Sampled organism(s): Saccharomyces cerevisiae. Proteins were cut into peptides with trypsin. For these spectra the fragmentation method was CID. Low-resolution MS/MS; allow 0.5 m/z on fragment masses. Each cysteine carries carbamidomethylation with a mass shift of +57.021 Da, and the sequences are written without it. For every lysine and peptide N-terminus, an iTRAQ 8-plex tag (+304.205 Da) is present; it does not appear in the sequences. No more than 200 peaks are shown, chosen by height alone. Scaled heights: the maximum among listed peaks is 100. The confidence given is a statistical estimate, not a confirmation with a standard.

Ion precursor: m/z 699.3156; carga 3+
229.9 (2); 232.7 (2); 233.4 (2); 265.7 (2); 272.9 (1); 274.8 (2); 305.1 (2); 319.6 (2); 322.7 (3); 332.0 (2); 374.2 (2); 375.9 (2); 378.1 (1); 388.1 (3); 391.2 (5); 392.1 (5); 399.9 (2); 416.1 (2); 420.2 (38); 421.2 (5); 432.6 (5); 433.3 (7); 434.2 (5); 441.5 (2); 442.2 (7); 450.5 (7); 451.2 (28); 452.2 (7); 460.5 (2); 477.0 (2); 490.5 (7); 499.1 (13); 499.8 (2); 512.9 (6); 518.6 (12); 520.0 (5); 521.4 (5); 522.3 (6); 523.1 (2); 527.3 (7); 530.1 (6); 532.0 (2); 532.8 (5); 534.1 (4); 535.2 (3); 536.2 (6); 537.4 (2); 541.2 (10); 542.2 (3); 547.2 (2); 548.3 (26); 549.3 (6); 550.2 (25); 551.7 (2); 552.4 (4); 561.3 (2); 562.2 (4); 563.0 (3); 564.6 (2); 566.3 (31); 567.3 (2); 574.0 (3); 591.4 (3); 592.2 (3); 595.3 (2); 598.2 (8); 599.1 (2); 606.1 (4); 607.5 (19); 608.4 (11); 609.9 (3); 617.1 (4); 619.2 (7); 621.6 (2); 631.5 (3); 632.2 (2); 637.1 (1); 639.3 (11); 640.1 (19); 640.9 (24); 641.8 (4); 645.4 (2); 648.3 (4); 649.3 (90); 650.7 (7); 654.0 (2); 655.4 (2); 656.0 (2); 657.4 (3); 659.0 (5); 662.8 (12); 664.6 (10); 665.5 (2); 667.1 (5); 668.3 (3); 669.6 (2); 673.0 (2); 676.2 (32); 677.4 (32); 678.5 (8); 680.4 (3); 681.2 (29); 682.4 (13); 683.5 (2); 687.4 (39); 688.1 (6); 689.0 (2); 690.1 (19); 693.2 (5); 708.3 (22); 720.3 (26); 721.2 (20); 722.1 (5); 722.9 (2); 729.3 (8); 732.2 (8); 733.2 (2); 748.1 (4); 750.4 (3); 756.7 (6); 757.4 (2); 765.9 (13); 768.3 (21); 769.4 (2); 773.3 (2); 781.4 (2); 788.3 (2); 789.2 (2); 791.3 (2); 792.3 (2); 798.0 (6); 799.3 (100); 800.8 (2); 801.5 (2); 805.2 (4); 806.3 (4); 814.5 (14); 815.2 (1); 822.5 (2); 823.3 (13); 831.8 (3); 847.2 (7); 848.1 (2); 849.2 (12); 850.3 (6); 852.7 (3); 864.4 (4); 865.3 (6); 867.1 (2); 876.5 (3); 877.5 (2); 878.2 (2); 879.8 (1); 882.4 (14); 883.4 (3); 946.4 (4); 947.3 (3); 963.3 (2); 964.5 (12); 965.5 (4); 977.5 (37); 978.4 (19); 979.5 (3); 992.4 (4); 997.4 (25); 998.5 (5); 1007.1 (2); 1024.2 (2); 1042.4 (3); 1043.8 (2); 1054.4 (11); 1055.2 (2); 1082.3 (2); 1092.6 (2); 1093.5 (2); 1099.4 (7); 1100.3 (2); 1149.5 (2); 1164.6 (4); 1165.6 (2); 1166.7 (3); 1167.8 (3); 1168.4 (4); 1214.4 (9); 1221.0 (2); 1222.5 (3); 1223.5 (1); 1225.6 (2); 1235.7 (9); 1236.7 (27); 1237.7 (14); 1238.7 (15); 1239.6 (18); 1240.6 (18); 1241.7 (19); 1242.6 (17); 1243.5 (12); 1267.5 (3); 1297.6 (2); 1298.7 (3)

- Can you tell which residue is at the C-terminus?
  K = lysine.

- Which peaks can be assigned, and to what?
  y1 +K (451.2), y2 +D (566.3), y3 +D (681.2), y4 +S (768.3), y5 +N (882.4), y6 +C (1042.4), y7 +G (1099.4), y7^2 (550.2), y9 +PT (1297.6), y9^2 (649.3), y10^2 +C (729.3), b3 +SCS (639.3), b4 +C (799.3), b6 +PT (997.4), b6^2 (499.1), b7 +G (1054.4), b8 +C (1214.4), b8^2 (607.5), b9^2 +N (664.6), b10^2 +S (708.3), b11^2 +D (765.9), b12^2 +D (823.3), y2-H2O (548.3), y4-H2O (750.4), y5-H2O (864.4), y7-H2O^2 (541.2), y10-H2O^2 (720.3), b7-H2O^2 (518.6), b12-H2O^2 (814.5), y1 isotope (452.2), y2-H2O isotope (549.3), y2 isotope (567.3), y3 isotope (682.4), y4 isotope (769.4), y5 isotope (883.4), b6 isotope (998.5), b7 isotope (1055.2), y7 isotope (1100.3)

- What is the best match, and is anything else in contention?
  SCSCPTGCNSDDK
Chance of being right: 99%